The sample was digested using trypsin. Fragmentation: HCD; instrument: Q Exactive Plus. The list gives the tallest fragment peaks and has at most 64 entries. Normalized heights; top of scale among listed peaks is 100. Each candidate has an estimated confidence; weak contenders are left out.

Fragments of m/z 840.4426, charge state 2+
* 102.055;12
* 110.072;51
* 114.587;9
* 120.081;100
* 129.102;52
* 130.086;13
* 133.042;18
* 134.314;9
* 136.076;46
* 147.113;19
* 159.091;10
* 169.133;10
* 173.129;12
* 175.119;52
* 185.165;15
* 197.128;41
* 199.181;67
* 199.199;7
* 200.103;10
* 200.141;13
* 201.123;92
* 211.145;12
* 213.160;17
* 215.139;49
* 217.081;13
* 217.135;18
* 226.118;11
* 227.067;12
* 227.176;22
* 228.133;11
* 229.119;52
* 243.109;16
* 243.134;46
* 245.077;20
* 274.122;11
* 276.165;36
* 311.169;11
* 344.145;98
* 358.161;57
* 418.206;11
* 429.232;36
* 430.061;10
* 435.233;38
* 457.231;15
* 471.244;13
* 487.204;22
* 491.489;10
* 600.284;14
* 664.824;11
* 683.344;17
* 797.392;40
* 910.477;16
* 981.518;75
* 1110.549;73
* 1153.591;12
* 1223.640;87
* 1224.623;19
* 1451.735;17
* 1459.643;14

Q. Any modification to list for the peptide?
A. None to report.

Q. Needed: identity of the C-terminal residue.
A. Arginine, symbol R.

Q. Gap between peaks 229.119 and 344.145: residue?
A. The gap amounts to 115.026; the matching residue is aspartate (D) at residue mass 115.027.

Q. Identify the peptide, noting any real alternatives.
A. VEDIIEAINTFPYR
Estimated confidence: 90%

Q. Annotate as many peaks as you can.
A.
  102.055 immonium E
  120.081 immonium F
  136.076 immonium Y
  175.119 y(1)
  199.181 int II-CO
  200.141 int IN-CO
  201.123 a(2)
  215.139 int IE-CO
  217.081 int ED-CO
  227.067 int ED-H2O
  227.176 int II
  228.133 int IN
  229.119 b(2)
  243.134 int IE
  245.077 int ED
  344.145 b(3)
  358.161 int EDI
  418.206 y(3)-NH3
  429.232 a(4)
  435.233 y(3)
  457.231 b(4)
  471.244 int EDII
  683.344 y(5)
  797.392 y(6)
  910.477 y(7)
  981.518 y(8)
  1110.549 y(9)
  1223.640 y(10)
  1451.735 y(12)

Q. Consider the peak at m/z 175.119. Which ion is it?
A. m/z 175.119 represents y(1), namely the last residue (R), charge 1+.